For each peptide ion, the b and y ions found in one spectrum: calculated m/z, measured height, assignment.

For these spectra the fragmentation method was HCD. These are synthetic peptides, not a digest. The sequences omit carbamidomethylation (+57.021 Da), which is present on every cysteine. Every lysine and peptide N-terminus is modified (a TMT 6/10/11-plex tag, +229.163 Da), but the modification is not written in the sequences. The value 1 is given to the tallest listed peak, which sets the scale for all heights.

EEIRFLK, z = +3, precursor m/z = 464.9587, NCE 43
488.255/1.00 (b(2))
376.276/0.80 (y(1))
359.213/0.56 (b(1))
489.360/0.44 (y(2))
453.310/0.32 (y(5)^2+)
636.428/0.28 (y(3))
379.224/0.27 (b(4)^2+)
601.339/0.19 (b(3))
517.832/0.09 (y(6)^2+)
396.768/0.04 (y(4)^2+)
452.758/0.04 (b(5)^2+)
509.300/0.03 (b(6)^2+)

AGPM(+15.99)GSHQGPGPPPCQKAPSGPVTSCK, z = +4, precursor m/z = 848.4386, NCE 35
1036.555/1.00 (y(15)^2+)
1161.614/0.95 (y(9))
1085.082/0.78 (y(16)^2+)
506.248/0.68 (b(8)^2+)
1190.630/0.68 (y(19)^2+)
724.386/0.66 (y(4))
534.758/0.63 (b(9)^2+)
988.029/0.59 (y(14)^2+)
611.795/0.57 (b(11)^2+)
1162.119/0.53 (y(18)^2+)
723.724/0.48 (y(16)^3+)
746.370/0.37 (b(6))
442.218/0.35 (b(7)^2+)
883.429/0.35 (b(7))
1113.592/0.34 (y(17)^2+)
1232.651/0.29 (y(10))
623.338/0.25 (y(3))
691.373/0.25 (y(15)^3+)
775.082/0.24 (y(18)^3+)
920.507/0.22 (y(6))
977.529/0.22 (y(7))
376.276/0.16 (y(1))
536.306/0.16 (y(2))
659.338/0.14 (b(5))
1064.561/0.13 (y(8))
1068.509/0.13 (b(9))
301.207/0.11 (b(1))
358.229/0.11 (b(2))
795.458/0.11 (y(11)^2+)
1011.488/0.11 (b(8))
460.757/0.10 (y(6)^2+)
660.322/0.10 (b(12)^2+)
794.089/0.09 (y(19)^3+)
859.487/0.09 (y(12)^2+)
939.503/0.09 (y(13)^2+)
1222.584/0.09 (b(11))
602.317/0.08 (b(4))
744.047/0.08 (b(18)^3+)
882.461/0.08 (y(21)^3+)
581.310/0.06 (y(9)^2+)
824.416/0.06 (b(21)^3+)
659.022/0.05 (y(14)^3+)
742.731/0.05 (y(17)^3+)
1115.567/0.05 (b(18)^2+)
583.285/0.04 (b(10)^2+)
1254.659/0.04 (y(20)^2+)
1589.909/0.04 (y(11))
616.829/0.03 (y(10)^2+)
720.368/0.03 (b(17)^3+)
805.409/0.03 (b(20)^3+)

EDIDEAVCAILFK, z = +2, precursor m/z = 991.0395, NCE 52
474.240/1.00 (b(2))
702.351/0.57 (b(4))
359.213/0.34 (b(1))
831.393/0.32 (b(5))
902.430/0.18 (b(6))
376.276/0.14 (y(1))
587.324/0.10 (b(3))
523.344/0.07 (y(2))
1001.499/0.04 (b(7))
636.428/0.03 (y(3))

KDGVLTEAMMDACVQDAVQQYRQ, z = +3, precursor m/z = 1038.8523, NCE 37
636.882/1.00 (b(8)^2+)
601.363/0.77 (b(7)^2+)
825.436/0.50 (b(11)^2+)
702.402/0.33 (b(9)^2+)
892.464/0.32 (y(7))
351.731/0.23 (b(2)^2+)
486.318/0.21 (b(5)^2+)
536.842/0.20 (b(6)^2+)
1135.549/0.20 (y(9))
722.358/0.17 (y(5))
1007.490/0.17 (y(8))
429.776/0.16 (b(4)^2+)
860.954/0.13 (b(12)^2+)
466.241/0.10 (y(3))
594.299/0.10 (y(4))
1234.617/0.10 (y(10))
858.545/0.09 (b(4))
767.922/0.08 (b(10)^2+)
821.426/0.08 (y(6))
971.629/0.08 (b(5))
1394.648/0.08 (y(11))
1201.719/0.07 (b(7))
1272.756/0.07 (b(8))
1465.685/0.07 (y(12))
303.178/0.06 (y(2))
380.242/0.06 (b(3)^2+)
940.970/0.06 (b(13)^2+)
1580.712/0.05 (y(13))
147.076/0.04 (y(1))
1403.797/0.04 (b(9))
1112.047/0.03 (b(16)^2+)
294.218/0.02 (b(1)^2+)
759.477/0.02 (b(3))
1072.677/0.02 (b(6))
1649.864/0.02 (b(11))
1711.753/0.02 (y(14))

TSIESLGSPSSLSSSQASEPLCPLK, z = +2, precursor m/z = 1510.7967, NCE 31
956.580/1.00 (y(6))
586.413/0.59 (y(3))
1004.546/0.56 (b(8))
746.443/0.31 (y(4))
860.493/0.29 (b(6))
660.377/0.23 (b(4))
917.514/0.23 (b(7))
747.409/0.22 (b(5))
376.276/0.21 (y(1))
1172.655/0.19 (y(8))
1243.692/0.16 (y(9))
1388.747/0.14 (b(12))
1632.846/0.13 (y(13))
1085.623/0.12 (y(7))
1458.782/0.10 (y(11))
531.334/0.09 (b(3))
1275.663/0.08 (b(11))
1371.750/0.08 (y(10))
1475.779/0.08 (b(13))
1545.814/0.08 (y(12))
1188.631/0.07 (b(10))
418.250/0.05 (b(2))
859.527/0.05 (y(5))
1562.811/0.05 (b(14))
1777.902/0.05 (b(16))
331.218/0.04 (b(1))
1649.843/0.04 (b(15))
1848.939/0.04 (b(17))
1009.027/0.03 (y(17)^2+)
1745.931/0.03 (y(14))
1832.963/0.03 (y(15))
1101.599/0.02 (b(9))
1935.971/0.02 (b(18))
489.360/0.01 (y(2))
1245.633/0.01 (y(22)^2+)